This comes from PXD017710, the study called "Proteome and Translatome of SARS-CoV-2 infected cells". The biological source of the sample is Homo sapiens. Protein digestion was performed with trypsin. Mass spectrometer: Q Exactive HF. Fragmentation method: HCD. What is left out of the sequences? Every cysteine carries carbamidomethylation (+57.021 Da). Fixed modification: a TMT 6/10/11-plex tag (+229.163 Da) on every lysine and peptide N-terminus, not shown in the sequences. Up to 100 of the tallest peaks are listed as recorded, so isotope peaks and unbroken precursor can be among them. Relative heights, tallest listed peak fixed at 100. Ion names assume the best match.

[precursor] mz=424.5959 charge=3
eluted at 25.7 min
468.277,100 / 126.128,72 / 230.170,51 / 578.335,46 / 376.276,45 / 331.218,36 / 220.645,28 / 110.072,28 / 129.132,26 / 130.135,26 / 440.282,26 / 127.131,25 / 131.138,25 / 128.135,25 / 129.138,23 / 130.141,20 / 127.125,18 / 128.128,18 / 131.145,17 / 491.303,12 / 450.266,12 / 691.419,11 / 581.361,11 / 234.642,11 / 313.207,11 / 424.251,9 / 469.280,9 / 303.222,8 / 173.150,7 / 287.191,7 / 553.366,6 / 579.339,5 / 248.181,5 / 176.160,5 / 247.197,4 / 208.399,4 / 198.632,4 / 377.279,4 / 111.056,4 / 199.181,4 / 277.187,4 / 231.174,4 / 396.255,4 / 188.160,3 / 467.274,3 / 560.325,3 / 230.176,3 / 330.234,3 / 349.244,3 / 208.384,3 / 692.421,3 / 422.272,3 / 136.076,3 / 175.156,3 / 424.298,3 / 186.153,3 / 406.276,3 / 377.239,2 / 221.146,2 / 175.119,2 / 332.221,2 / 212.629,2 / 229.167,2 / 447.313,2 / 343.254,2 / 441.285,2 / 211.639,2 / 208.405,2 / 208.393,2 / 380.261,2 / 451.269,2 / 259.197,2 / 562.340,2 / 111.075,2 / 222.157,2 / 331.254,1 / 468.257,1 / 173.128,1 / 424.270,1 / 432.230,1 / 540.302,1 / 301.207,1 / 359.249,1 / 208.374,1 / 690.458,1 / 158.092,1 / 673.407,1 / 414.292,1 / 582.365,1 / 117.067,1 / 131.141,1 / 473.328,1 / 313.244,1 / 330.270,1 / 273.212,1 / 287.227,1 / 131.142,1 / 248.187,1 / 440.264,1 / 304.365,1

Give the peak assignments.
- y1, 376.276
- y2, 491.303
- y3, 578.335
- y4, 691.419
- b1, 331.218
- b2, 468.277
- b2(2+), 234.642
- b3, 581.361
- y1-NH3, 359.249
- y3-H2O, 560.325
- y4-H2O, 673.407
- b2-H2O, 450.266
- a1, 303.222
- a2, 440.282
- a3, 553.366
- internal HIIS, 451.269
- immonium H, 110.072
- whole tag, 230.170
- tag reporter, 126.128
- tag reporter, 127.125
- tag reporter, 127.131
- tag reporter, 128.128
- tag reporter, 128.135
- tag reporter, 129.132
- tag reporter, 129.138
- tag reporter, 130.135
- tag reporter, 130.141
- tag reporter, 131.138
- tag reporter, 131.141
- tag reporter, 131.142
- tag reporter, 131.145
- immonium H 13C, 111.075
- whole tag 13C, 231.174
- b1 13C, 332.221
- y1 13C, 377.279
- a2 13C, 441.285
- b2 13C, 469.280
- y3 13C, 579.339
- b3 13C, 582.365
- y4 13C, 692.421

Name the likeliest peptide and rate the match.
- THIISDK (probable, 95%)

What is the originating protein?
Cullin-4A (CUL4A, Q13619), residues 180 to 186; the same sequence is also encoded elsewhere (other genes: 1).

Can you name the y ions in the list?
y1, y2, y3 and y4.